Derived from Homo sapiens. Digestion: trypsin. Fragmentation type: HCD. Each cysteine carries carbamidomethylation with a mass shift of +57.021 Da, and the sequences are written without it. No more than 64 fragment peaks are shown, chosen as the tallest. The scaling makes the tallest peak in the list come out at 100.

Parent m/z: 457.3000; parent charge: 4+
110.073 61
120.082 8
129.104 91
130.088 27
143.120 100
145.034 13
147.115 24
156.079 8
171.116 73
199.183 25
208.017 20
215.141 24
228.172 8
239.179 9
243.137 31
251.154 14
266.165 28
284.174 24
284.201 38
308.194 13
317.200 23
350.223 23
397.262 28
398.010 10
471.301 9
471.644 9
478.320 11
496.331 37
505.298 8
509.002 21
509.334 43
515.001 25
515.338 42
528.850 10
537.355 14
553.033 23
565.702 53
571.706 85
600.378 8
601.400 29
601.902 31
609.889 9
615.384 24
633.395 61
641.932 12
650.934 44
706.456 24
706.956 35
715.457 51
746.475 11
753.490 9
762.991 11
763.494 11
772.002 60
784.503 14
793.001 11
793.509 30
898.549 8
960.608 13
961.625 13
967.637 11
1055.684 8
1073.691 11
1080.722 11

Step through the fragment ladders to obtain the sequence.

Neutral precursor mass: 1825.171 Da, from m/z 457.3000 at charge 4+.

y series from the C-terminal end, starting value H2O + H+ (19.018):
y1 147.115: +128.097 = K
y2 284.174: +137.059 = H
y3 397.262: +113.088 = L/I
y4 496.331: +99.069 = V
y5 633.395: +137.064 = H
y6 746.475: +113.080 = L/I
y8 960.608: +214.133 = a gap that fits L/I + T (order open)
y9 1073.691: +113.083 = L/I
Whole peptide (MH+) minus the last y ion: 752.49 = an unassigned stretch

In the b series, reading runs from the N-terminus and begins at a proton (1.007):
b2 171.116: +170.109 = a gap that fits A + V, or G + L/I (order open)
b3 284.201: +113.085 = L/I
b? 753.490: +469.289 = an unassigned stretch
b? 967.637: +214.147 = a gap that fits L/I + T (order open)
b? 1080.722: +113.085 = L/I

b 967.637 plus y 960.608 differs from the neutral mass plus two protons by 101.06 = T

Partial sequence: <170.109>L<469.289>LTLLHVLHK. Mass does not tell L from I, so L stands for either.

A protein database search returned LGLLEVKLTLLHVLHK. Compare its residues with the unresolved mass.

The gap of 170.109 is LG, calculated 170.106.
The gap of 469.289 is LEVK, calculated 469.290.
The peptide's calculated mass is 1825.155 Da.

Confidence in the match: 0.99
Peak annotations:
m/z 143.120: a2
m/z 129.104: y1-H2O
m/z 571.706: y15+++
m/z 171.116: b2
m/z 110.073: imm(H)
m/z 633.395: y5
m/z 772.002: b14++
m/z 715.457: b13++
m/z 650.934: y11++
m/z 515.338: b14+++ isotope
m/z 284.201: b3
m/z 496.331: y4
m/z 706.956: b13-NH3++
m/z 243.137: internal LE
m/z 601.902: y10++ isotope
m/z 601.400: y10++
m/z 266.165: y2-H2O
m/z 397.262: y3
m/z 130.088: y1-NH3
m/z 515.001: b14+++
m/z 147.115: y1
m/z 215.141: internal LT
m/z 706.456: b13-H2O++
m/z 284.174: y2
m/z 350.223: internal LHV
m/z 317.200: y5++
m/z 251.154: internal LH
m/z 537.355: y9++
m/z 960.608: y8
m/z 641.932: y11-H2O++
m/z 478.320: y4-H2O
m/z 1073.691: y9
m/z 763.494: b14-NH3++
m/z 967.637: b9
m/z 762.991: b14-H2O++
m/z 746.475: y6
m/z 1080.722: b10
m/z 753.490: b7
m/z 1055.684: y9-H2O
m/z 228.172: internal VK